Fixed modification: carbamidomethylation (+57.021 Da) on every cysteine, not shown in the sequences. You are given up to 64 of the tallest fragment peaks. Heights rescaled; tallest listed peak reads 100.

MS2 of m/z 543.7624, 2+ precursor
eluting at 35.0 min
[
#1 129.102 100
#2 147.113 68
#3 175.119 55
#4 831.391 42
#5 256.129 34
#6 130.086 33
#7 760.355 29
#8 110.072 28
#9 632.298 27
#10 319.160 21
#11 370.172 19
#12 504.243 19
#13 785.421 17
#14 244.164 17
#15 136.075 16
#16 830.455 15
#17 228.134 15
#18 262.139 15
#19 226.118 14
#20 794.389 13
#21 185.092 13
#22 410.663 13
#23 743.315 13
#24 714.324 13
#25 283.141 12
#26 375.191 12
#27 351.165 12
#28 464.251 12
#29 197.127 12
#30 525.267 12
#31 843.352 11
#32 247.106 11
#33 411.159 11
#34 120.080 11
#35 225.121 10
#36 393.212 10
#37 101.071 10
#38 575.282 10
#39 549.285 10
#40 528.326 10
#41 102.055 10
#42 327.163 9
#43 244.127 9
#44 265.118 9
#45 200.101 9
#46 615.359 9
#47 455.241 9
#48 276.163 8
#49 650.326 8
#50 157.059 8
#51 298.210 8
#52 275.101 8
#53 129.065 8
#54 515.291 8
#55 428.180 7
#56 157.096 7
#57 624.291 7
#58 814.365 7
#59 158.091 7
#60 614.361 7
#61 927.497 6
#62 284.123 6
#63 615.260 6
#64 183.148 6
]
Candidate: [Formyl]-QVAQQEAER (confidence 0.90)
Intensity explained: 28% | Bond coverage: 6 of 8 | From protein: Prohibitin 1 (Phb1, P67778) | Location: 187-195 | Protein's organism: Mus musculus
Annotated peaks: y1+ 175.119; y7+ 831.391; b2+ 256.129; y6+ 760.355; y5+ 632.298; y4+ 504.243; a2+ 228.134; imm. Q 101.071; imm. E 102.055; b3+ 327.163; b1+ 157.059; a1+ 129.065; y7-NH3+ 814.365; y1-NH3+ 158.091

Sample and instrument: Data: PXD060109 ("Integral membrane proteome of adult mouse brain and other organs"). Sample species: Mus musculus. Experimental condition: genotype: wild type; material: forebrain; extract: integral membrane fraction (carbonate-extracted); time: adult. Proteins were proteolysed with trypsin.